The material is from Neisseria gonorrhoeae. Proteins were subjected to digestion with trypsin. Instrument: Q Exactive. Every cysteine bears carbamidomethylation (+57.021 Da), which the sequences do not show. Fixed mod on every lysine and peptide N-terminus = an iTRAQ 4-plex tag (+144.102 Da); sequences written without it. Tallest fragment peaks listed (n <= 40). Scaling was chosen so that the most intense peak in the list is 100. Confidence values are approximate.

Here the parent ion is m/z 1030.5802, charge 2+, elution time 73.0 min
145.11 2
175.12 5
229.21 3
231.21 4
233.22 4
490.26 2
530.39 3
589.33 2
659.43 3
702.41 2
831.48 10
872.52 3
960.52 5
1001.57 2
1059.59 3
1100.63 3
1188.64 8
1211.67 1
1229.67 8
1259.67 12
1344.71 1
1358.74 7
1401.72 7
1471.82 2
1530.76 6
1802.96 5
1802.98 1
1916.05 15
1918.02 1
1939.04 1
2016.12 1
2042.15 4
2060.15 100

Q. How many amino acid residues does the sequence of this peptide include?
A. Its length is 16 residues.

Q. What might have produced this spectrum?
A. LKEGDEVEAVIVTVDR
Chance of being right: 99%

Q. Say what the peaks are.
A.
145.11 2 whole tag
175.12 5 y1
229.21 3 ?
231.21 4 ?
233.22 4 ?
490.26 2 y4
530.39 3 b2
589.33 2 y5
659.43 3 b3
702.41 2 y6
831.48 10 b5
872.52 3 y8
960.52 5 b6
1001.57 2 y9
1059.59 3 b7
1100.63 3 y10
1188.64 8 b8
1211.67 1 y11-H2O
1229.67 8 y11
1259.67 12 b9
1344.71 1 y12
1358.74 7 b10
1401.72 7 y13
1471.82 2 b11
1530.76 6 y14
1802.96 5 y15
1802.98 1 ?
1916.05 15 ?
1918.02 1 ?
1939.04 1 ?
2016.12 1 ?
2042.15 4 ?
2060.15 100 precursor

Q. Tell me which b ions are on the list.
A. b2, b3, b5, b6, b7, b8, b9, b10 and b11.

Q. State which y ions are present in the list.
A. y1, y4, y5, y6, y8, y9, y10, y11, y12, y13, y14 and y15.

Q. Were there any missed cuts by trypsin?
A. Yes; the enzyme missed 1, after K2.

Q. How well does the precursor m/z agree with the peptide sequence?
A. The mass error is +2.6 ppm, as the calculated m/z is 1030.5775.